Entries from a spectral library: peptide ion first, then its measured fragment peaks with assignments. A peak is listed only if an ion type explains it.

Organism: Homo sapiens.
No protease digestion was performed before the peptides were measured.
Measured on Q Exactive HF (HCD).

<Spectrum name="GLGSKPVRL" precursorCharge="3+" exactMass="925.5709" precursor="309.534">
<peak_mz>70.066 72.082 84.082 86.098 143.119 171.114 298.202 306.716 353.232 378.743 387.275 484.328</peak_mz>
<height>7 5 19 86 100 10 3 5 3 23 3 74</height>
<annotation>"immonium P" "immonium V" "immonium K-NH3" "immonium L/I" "a2+" "b2+" "y5-NH3++" "y5++" "int PVR" "y7++" "y3+" "y4+"</annotation>
</Spectrum>
Assignment confidence: 0.95

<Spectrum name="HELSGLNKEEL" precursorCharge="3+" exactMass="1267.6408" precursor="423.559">
<peak_mz>102.056 110.073 132.103 143.119 171.115 225.113 239.116 241.084 243.136 243.148 249.101 259.095 267.111 354.179 362.185 369.178 372.193 380.196 387.192 449.219 495.758 496.256 501.234 504.763 506.241 518.287 524.251 569.283 609.340 632.332 637.337 751.377</peak_mz>
<height>28 100 77 10 8 11 25 7 19 29 17 6 85 9 37 8 24 27 7 11 9 17 8 7 35 10 76 6 9 25 21 7</height>
<annotation>"immonium E" "immonium H" "y1+" "int GL-CO" "int GL" "b4-H2O++" "a2+" "int EE-H2O" "y2-H2O+" "int NK" "b2-H2O+" "int EE" "b2+" "int NKE-H2O" "b3-H2O+" "int KEE-H2O" "int NKE" "b3+" "int KEE" "b4-H2O+" "b9-H2O++" "a5+" "int NKEE" "b9++" "b5-H2O+" "y4+" "b5+" "b10++" "a6+" "y5+" "b6+" "b7+"</annotation>
</Spectrum>
Assignment confidence: 0.99